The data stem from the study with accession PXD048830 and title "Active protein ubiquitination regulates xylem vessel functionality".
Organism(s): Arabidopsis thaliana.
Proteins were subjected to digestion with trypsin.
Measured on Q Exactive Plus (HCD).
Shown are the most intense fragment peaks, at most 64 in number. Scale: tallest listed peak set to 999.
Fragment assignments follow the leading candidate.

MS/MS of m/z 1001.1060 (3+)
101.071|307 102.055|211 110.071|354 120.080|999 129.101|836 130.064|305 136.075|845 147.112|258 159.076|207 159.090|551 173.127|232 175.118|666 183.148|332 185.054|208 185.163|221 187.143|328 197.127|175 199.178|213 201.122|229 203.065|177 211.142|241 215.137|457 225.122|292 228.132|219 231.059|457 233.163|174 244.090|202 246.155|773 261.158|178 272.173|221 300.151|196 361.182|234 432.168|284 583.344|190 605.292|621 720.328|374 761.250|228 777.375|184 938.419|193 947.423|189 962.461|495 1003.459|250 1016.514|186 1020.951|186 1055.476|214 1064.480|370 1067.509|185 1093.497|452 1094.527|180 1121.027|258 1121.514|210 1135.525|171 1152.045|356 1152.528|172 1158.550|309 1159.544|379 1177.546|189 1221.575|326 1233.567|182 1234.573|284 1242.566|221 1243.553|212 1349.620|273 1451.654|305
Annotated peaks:
101.071  Q immonium
102.055  E immonium
120.080  F immonium
159.090  W immonium
175.118  y1
203.065  a2
231.059  b2
246.155  y2
300.151  int. LDA
361.182  y3
605.292  y5
720.328  y6
761.250  b7
938.419  y14-H2O^2
947.423  y14^2
962.461  y7
1020.951  y15^2
1055.476  y16-H2O^2
1064.480  y16^2
1093.497  y8
1121.027  y17^2
1221.575  y9
1233.567  y19-H2O^2
1242.566  y19^2
1349.620  y10
What it could be:
* DDEGTNELSFQEWTQQMK(gg)DMLDAR | firm
Elemental formula: C124H189N35O48S2
Precursor error: +3.2 ppm
Matched intensity: 46%
Cleavages seen: 15 of 23
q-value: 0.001
Order not shown by the fragments: E3-T5, N6-E7, Q11-T14, M20-L21